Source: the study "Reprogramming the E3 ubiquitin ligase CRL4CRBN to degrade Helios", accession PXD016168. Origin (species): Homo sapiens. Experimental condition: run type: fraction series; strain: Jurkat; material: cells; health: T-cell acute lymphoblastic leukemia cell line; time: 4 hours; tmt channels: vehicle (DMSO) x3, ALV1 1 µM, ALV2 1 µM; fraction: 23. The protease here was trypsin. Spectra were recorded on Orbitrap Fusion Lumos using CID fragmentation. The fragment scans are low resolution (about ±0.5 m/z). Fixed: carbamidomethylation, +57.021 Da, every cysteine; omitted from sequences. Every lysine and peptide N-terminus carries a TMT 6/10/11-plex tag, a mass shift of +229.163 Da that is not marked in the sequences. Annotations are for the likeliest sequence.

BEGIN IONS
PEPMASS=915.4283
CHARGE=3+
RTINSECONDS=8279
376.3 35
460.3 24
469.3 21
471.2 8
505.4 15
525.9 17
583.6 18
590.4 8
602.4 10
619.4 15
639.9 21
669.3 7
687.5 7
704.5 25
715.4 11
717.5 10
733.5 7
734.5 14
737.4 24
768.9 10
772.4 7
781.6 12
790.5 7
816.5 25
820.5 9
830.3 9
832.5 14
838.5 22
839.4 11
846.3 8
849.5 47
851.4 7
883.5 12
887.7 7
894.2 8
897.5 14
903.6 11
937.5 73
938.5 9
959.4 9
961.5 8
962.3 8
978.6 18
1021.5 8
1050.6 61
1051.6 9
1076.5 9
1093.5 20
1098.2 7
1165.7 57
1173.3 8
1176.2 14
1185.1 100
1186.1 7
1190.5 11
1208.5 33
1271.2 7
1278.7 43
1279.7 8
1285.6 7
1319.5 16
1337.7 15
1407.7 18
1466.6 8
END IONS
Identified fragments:
505.4 → y2 +EK
619.4 → y3 +N
734.5 → y4 +D
849.5 → y5 +D
978.6 → y6 +E
1093.5 → y7 +D
1208.5 → y8 +D
1337.7 → y9 +E
669.3 → y9^2
1466.6 → y10 +E
790.5 → y11^2 +L
590.4 → b4
737.4 → b5 +F
838.5 → b6 +T
937.5 → b7 +V
469.3 → b7^2
1050.6 → b8 +L
525.9 → b8^2
1165.7 → b9 +D
1278.7 → b10 +L
639.9 → b10^2
1407.7 → b11 +E
704.5 → b11^2
768.9 → b12^2 +E
1185.1 → b19^2
602.4 → y3-17
717.5 → y4-17
961.5 → y6-17
1076.5 → y7-17
1190.5 → y8-18
1319.5 → y9-18
781.6 → y11-18^2
820.5 → b6-18
1176.2 → b19-18^2
376.3 → y1 or a2
839.4 → b6 isotope
938.5 → b7 isotope
1051.6 → b8 isotope
1279.7 → b10 isotope
Peptide call: SSADFTVLDLEEDDEDDNEK
ID confidence: very strong, 99%
Next best: none
Monoisotopic mass: 2743.2602 Da
Error: +1.1 ppm
Protein: MAX gene-associated protein (MGA, Q8IWI9)
Location: 2292-2311
Species: Homo sapiens
Precursor neutral mass: 2743.263 Da